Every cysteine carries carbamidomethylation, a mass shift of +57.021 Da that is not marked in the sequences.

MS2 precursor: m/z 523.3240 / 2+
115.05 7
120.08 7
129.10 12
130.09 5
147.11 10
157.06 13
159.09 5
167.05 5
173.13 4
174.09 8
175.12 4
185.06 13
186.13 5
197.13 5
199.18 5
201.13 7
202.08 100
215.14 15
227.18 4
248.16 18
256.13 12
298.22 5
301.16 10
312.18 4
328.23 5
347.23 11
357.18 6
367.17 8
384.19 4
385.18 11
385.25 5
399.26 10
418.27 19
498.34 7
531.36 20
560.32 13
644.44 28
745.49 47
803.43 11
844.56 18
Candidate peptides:
* SNVTLIAVTK | 99%
Monoisotopic mass: 1044.6179 Da; Precursor error: +14.8 ppm; Bonds covered: 8 of 9; From protein: Pyridoxal phosphate homeostasis protein (CKN69_12120, A0A7Z8G497); Protein positions: 26-35; Residues the ladder does not order: S1-N2
Identified fragments:
115.05 7 n/a
120.08 7 n/a
129.10 12 y1-H2O
130.09 5 y1-NH3
147.11 10 y1
157.06 13 n/a
159.09 5 n/a
167.05 5 n/a
173.13 4 int VT-CO
174.09 8 a2
175.12 4 n/a
185.06 13 b2-NH3
186.13 5 n/a
197.13 5 int TL-H2O
199.18 5 int LI-CO
201.13 7 int VT
202.08 100 b2
215.14 15 int TL
227.18 4 int LI
248.16 18 y2
256.13 12 n/a
298.22 5 int LIA
301.16 10 b3
312.18 4 n/a
328.23 5 int TLI
347.23 11 y3
357.18 6 n/a
367.17 8 n/a
384.19 4 b4-H2O
385.18 11 b4-NH3
385.25 5 int IAVT
399.26 10 int TLIA
418.27 19 y4
498.34 7 n/a
531.36 20 y5
560.32 13 n/a
644.44 28 y6
745.49 47 y7
803.43 11 n/a
844.56 18 y8

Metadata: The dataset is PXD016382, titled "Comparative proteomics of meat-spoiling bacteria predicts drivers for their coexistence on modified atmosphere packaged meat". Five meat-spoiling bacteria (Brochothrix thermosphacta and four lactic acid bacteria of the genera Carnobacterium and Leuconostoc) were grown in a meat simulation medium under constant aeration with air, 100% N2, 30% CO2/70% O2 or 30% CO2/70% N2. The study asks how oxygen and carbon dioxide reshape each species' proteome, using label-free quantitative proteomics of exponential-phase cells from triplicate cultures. Experimental condition: material: bacterial cells; medium: meat simulation medium; time: exponential growth phase. The enzyme used for digestion was trypsin. Spectra from Q Exactive HF-X, fragmentation method HCD.